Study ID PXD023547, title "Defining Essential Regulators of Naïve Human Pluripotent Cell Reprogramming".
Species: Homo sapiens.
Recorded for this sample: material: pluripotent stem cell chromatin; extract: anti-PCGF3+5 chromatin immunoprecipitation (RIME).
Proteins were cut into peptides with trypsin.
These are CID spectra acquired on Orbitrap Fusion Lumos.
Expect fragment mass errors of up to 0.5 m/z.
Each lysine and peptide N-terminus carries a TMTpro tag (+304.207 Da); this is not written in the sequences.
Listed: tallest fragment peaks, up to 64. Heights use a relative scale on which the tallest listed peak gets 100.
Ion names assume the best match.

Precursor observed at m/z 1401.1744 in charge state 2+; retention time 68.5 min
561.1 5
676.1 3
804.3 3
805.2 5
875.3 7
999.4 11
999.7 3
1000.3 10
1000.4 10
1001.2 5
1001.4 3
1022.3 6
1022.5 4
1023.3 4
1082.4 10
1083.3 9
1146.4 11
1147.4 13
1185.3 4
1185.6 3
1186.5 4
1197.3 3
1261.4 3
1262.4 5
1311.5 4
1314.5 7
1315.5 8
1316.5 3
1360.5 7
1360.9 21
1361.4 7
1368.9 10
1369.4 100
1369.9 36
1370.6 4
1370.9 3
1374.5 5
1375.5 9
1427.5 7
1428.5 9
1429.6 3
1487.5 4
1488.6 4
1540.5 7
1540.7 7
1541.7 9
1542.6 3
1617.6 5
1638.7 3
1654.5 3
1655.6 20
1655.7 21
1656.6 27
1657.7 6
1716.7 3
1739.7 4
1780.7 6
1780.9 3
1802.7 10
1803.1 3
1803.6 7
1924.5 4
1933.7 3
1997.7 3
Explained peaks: 561.1 -> y4, 999.4 -> y8, 1146.4 -> y9 +M(ox), 1261.4 -> y10 +N(deam), 1374.5 -> y11 +L, 1487.5 -> y12 +I, 1997.7 -> y16, 804.3 -> b4, 875.3 -> b5 +A, 1022.3 -> b6 +F, 1185.3 -> b7 +Y, 1314.5 -> b8 +E, 1427.5 -> b9 +I, 1540.7 -> b10 +L, 1655.7 -> b11 +N(deam), 1802.7 -> b12 +M(ox), 1638.7 -> b11-NH3, 1488.6 -> y12 13C
Best match: EQQNAFYEILN(deam)M(ox)PNLNEEQR [fairly high] or EQQNAFYEILNM(ox)PNLN(deam)EEQR [very low]
Localization is not certain.
Calculated monoisotopic mass: 2800.3299 Da
Precursor error: +1.6 ppm
Matched intensity: 22%
Bond coverage: 10 of 19
Species: Staphylococcus aureus